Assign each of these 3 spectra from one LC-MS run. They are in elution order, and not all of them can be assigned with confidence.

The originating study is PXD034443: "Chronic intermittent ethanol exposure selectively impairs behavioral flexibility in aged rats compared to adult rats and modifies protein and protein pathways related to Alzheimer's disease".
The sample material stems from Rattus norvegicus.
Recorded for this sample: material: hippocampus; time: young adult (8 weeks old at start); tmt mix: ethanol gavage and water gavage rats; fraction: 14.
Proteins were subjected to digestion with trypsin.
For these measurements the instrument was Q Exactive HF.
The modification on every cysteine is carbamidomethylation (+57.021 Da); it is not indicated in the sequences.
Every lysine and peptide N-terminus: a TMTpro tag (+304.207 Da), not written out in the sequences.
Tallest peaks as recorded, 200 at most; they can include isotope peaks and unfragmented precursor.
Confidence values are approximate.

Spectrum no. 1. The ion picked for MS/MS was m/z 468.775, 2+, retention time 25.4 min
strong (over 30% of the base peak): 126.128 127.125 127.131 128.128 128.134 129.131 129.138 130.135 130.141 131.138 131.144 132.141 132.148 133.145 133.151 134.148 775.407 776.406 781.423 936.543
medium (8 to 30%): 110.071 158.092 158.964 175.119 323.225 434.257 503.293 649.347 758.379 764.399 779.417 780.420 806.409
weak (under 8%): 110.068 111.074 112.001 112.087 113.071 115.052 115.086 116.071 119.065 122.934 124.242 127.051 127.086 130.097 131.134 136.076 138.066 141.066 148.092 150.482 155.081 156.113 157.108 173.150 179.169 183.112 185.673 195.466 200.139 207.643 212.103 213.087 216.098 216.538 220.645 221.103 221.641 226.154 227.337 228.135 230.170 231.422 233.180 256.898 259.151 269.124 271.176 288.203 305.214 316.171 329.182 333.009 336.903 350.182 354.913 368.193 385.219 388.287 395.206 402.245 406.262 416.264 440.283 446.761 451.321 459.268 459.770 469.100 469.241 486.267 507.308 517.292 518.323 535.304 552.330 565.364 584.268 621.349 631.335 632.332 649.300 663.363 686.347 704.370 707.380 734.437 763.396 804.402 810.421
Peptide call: unassigned

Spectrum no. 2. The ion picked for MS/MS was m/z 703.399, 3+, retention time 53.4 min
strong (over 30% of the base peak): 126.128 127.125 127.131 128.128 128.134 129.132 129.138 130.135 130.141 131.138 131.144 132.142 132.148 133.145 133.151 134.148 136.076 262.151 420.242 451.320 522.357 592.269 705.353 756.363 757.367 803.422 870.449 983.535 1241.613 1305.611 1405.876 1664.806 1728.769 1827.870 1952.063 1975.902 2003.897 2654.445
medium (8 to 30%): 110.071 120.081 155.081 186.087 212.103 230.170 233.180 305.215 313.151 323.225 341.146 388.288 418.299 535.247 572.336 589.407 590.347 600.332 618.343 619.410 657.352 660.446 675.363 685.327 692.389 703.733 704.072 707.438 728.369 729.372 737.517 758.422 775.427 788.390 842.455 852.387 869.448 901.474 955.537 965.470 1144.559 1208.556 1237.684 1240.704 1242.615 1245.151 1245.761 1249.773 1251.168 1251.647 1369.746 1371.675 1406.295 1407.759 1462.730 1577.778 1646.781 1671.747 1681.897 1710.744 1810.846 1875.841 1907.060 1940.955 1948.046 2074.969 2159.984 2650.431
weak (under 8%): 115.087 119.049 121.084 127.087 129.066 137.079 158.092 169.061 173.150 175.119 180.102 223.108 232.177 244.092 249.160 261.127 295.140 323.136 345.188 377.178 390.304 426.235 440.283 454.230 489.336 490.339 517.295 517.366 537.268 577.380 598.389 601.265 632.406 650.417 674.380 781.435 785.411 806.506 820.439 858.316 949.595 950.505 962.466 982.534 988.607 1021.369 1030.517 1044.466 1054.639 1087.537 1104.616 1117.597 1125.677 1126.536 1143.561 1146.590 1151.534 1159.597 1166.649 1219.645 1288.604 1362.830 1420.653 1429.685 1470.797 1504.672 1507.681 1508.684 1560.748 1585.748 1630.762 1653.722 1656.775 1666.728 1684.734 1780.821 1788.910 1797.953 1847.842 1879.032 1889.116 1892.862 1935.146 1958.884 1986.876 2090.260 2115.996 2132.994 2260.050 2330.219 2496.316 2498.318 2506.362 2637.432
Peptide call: KPDGCAICFK (60%)
Explained peaks: y1 (451.320); y2 (598.389); y3 (758.422); y7 (1159.597); y9 (1371.675); b1 (737.517); b3 (949.595); b5 (1166.649); b6 (1237.684); b4-H2O (988.607); b9-H2O^2+ (820.439); imm(F) (120.081); cleaved tag (305.215); tag reporter (126.128); tag reporter (127.125); tag reporter (127.131); tag reporter (128.128); tag reporter (128.134); tag reporter (129.132); tag reporter (129.138); tag reporter (130.135); tag reporter (130.141); tag reporter (131.138); tag reporter (131.144); tag reporter (132.142); tag reporter (132.148); tag reporter (133.145); tag reporter (133.151); tag reporter (134.148); imm(F) M+1 (121.084)

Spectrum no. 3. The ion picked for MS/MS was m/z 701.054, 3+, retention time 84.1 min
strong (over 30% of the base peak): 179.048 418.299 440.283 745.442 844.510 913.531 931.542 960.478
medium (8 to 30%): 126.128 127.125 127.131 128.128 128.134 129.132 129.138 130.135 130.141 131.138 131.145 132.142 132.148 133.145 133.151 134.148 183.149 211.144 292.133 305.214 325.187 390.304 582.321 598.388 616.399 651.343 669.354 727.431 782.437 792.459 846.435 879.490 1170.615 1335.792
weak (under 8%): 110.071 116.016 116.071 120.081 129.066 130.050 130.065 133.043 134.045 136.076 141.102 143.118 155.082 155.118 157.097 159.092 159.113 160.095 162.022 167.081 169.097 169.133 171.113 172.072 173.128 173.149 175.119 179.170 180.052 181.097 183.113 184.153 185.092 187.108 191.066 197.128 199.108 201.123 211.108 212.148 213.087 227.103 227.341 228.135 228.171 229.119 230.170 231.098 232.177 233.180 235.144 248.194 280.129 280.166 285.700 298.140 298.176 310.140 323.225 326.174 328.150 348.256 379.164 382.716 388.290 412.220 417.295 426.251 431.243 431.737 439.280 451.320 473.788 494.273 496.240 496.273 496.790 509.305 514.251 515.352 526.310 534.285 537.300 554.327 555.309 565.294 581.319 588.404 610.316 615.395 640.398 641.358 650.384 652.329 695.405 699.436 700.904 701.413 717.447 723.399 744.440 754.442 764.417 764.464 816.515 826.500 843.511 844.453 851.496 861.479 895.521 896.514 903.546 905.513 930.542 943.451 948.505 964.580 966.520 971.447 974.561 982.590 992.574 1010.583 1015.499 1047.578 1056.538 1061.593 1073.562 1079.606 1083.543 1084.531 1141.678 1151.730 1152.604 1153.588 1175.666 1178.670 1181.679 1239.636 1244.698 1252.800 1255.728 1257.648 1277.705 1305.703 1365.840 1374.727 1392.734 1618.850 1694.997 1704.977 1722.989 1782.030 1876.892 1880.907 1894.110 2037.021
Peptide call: no confident match